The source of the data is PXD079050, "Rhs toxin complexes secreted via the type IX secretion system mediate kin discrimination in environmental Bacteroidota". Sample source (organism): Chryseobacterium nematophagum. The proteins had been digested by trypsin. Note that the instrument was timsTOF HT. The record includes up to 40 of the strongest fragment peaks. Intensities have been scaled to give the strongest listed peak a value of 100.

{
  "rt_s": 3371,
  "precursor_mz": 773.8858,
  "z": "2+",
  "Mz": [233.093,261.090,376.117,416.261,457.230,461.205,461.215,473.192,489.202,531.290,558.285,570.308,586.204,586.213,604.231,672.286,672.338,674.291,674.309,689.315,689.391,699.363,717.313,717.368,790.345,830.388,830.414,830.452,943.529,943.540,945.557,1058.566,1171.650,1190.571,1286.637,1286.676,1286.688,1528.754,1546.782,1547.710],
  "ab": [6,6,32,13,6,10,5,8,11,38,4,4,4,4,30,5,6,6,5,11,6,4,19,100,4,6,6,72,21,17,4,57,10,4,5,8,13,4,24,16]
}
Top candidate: MEDIDLLWDIQR
Match confidence: firm
Modified residues: none
Molecular formula: C68H107N17O22S
Error: +4.7 ppm
Bonds covered: 8 of 11
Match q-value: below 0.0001
Taxon: Chryseobacterium nematophagum
Observed mass: 1545.757 Da
Order not shown by the fragments: M1-E2, I10-R12
Fragment assignments: {"717.37": "y5", "830.45": "y6", "1058.57": "y8", "531.29": "y4", "376.12": "b3", "604.23": "b5", "717.31": "b6", "943.54": "y7", "416.26": "y3", "489.20": "b4", "689.32": "a6", "1171.65": "y9", "461.21": "a4", "1286.68": "y10", "473.19": "int. EDID", "261.09": "b2", "830.39": "b7", "457.23": "int. DIDL", "233.09": "a2", "586.21": "b5-18", "699.36": "y5-18"}